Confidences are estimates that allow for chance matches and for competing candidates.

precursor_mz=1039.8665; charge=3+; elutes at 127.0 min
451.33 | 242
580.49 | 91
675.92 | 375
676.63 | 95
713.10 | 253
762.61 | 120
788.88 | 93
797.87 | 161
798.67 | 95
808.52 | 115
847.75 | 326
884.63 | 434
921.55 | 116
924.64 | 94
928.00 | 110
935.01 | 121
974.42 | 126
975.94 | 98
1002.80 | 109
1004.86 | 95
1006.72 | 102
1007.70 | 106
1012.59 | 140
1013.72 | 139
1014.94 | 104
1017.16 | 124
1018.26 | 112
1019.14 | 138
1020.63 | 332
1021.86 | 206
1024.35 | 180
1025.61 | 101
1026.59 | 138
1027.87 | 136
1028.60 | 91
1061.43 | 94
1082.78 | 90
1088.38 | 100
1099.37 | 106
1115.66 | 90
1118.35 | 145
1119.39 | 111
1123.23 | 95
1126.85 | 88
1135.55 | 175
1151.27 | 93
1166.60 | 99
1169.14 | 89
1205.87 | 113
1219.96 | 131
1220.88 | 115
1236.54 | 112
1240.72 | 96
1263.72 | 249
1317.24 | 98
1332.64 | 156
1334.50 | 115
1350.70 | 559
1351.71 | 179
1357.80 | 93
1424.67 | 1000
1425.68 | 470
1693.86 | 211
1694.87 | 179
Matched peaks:
m/z 451.33: y1
m/z 675.92: b10^2+
m/z 762.61: y10^2+
m/z 788.88: b12-H2O^2+
m/z 797.87: b12^2+
m/z 808.52: b5
m/z 847.75: b13^2+
m/z 884.63: y12^2+
m/z 921.55: b6
m/z 928.00: y13^2+
m/z 1020.63: b7
m/z 1135.55: b8
m/z 1205.87: b19^2+
m/z 1263.72: b9
m/z 1332.64: b10-H2O
m/z 1350.70: b10
m/z 1351.71: b10 isotope
m/z 1424.67: y9
m/z 1425.68: y9 isotope
m/z 1693.86: b13
m/z 1694.87: b13 isotope
Leading candidate: (+304.21)-GVFEAIVDQSPFVPEETMEEQK(+304.21) 0.90
Modifications: a TMTpro tag on the N-terminus and a TMTpro tag on K22
Elemental formula: C127[13C]14H219N27[15N]4O45S
Calculated mass: 3116.5873 Da
Mass error: -3.1 ppm
Intensity explained: 54%
Bond coverage: 10 of 21
Protein: Ribosomal RNA processing protein 1 homolog B (RRP1B, Q14684)
Residues whose order the peaks leave open: G1-A5, P11-F12, P14-E19, E20-Q21

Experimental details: This sample is of Homo sapiens origin. Sample details: strain: HEK293T; material: cultured cells; extract: AHA-labelled newly synthesized proteins, streptavidin enrichment. Proteins were digested with trypsin. Spectra were acquired by CID fragmentation; the instrument was Orbitrap Fusion Lumos. Fragments were measured at unit resolution, so match them within 0.5 m/z.